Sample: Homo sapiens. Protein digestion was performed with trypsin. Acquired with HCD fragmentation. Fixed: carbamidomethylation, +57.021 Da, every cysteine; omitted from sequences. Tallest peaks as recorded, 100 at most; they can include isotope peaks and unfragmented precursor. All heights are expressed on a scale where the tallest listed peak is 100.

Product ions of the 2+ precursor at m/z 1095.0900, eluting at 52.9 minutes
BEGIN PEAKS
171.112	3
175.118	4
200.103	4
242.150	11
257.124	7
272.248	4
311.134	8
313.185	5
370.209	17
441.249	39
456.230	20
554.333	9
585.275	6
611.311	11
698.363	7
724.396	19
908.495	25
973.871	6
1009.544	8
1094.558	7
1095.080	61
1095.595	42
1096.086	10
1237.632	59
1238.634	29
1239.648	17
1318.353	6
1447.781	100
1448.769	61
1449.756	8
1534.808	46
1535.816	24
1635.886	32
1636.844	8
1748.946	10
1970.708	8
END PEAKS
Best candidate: IQQALTSPLPMTPILEGSHR
Assignment confidence: 99%
Mods: none; Formula: C96H161N27O29S; Observed mass: 2188.165 Da; Stretches of unproven order: I1-Q2, P8-L9, P10-M11, P13-I14, G17-H19
Annotation:
175.118 y1
200.103 int QA
242.150 b2
257.124 int QQ
370.209 b3
441.249 b4
456.230 y4
554.333 b5
585.275 y5
698.363 y6
724.396 y13++
908.495 y8
1009.544 y9
1237.632 y11
1238.634 y11 M+1
1239.648 y11 M+2
1447.781 y13
1534.808 y14
1535.816 y14 M+1
1635.886 y15
1748.946 y16